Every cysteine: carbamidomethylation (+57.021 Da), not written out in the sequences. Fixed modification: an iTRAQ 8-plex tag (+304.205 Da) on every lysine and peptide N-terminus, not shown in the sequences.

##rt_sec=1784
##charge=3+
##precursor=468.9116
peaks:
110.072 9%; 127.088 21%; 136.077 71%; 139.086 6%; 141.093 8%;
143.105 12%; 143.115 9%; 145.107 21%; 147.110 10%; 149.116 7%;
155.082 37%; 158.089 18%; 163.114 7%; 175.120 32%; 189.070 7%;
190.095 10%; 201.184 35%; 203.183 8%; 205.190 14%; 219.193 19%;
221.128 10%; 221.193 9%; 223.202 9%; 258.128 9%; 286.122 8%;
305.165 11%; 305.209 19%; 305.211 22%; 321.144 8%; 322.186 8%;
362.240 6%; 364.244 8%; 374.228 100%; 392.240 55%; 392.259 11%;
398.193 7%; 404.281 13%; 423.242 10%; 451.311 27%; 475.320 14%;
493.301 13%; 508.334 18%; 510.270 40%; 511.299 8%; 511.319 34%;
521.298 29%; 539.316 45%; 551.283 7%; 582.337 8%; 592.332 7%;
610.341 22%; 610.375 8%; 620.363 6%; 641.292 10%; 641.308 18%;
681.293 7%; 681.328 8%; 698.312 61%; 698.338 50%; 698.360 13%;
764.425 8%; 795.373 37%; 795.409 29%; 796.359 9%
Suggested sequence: SFAPGMSTFR
Confidence in the match: high, 99%
Modifications: only the fixed ones; Elemental formula: C56[13C]7H97N16[15N]O17S; Theoretical neutral mass: 1403.7174 Da; Intensity explained: 38%; Bond coverage: 9 of 9
What each peak is: b1 (392.240), y6 (698.338), b2 (539.316), y4 (510.270), y7 (795.373), a2 (511.319), y1 (175.120), b2-18 (521.298), whole tag (305.211), b3 (610.341), y5 (641.308), y2-17 (305.165), y3 (423.242), y2 (322.186), a1 (364.244), int(PGM) (286.122), b5 (764.425), y7^2+ (398.193), y6-17 (681.293), b3-18 (592.332)

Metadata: In terms of species, the sample is from Felis catus. Experimental condition: time: 7 days post-infection. The proteins had been digested by trypsin. The mass spectrometer was TripleTOF 5600.